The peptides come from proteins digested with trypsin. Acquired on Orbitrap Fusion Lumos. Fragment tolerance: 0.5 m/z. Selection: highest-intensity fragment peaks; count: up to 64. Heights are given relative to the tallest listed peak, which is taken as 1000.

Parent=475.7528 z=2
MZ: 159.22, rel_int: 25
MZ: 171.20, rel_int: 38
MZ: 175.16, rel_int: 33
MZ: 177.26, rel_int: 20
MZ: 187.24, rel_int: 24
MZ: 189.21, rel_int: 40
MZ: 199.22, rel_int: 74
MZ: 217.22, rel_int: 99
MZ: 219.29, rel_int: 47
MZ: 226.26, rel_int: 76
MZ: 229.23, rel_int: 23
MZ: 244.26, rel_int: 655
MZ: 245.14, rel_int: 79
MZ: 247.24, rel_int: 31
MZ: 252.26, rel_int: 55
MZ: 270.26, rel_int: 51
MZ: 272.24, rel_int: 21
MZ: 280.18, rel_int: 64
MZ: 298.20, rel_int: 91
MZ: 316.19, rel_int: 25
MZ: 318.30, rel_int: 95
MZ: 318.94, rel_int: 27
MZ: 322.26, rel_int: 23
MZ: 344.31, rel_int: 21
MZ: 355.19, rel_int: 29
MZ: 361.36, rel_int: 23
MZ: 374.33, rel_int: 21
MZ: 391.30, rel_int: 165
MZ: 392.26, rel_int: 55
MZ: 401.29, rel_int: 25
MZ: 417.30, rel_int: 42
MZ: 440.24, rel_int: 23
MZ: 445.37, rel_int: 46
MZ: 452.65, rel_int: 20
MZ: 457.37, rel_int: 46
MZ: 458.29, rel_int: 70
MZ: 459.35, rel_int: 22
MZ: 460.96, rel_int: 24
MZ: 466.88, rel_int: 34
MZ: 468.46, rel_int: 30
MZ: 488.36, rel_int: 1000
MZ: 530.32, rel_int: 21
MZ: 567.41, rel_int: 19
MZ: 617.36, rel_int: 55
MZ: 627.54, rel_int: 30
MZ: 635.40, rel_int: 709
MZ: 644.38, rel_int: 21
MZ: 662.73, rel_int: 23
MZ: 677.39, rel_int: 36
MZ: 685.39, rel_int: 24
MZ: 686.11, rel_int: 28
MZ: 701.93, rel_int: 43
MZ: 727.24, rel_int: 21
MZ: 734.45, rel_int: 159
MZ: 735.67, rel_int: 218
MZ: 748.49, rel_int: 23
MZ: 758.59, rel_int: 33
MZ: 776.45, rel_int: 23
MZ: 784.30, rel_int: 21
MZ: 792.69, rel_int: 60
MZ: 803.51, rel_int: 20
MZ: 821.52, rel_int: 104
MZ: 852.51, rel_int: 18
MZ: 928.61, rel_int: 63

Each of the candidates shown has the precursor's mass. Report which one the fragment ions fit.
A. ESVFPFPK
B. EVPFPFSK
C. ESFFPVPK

A, that is, ESVFPFPK. Matched b and y ions by option: 9 for A, 3 for B and 5 for C.

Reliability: 0.99
Explained peaks:
- 189.21: a2
- 199.22: b2-H2O
- 217.22: b2
- 226.26: y2-H2O
- 244.26: y2
- 298.20: b3-H2O
- 316.19: b3
- 318.30: y5++
- 374.33: y3-NH3
- 391.30: y3
- 392.26: y3 M+1
- 488.36: y4
- 617.36: y5-H2O
- 635.40: y5
- 734.45: y6
- 776.45: a7
- 803.51: y7-H2O
- 821.52: y7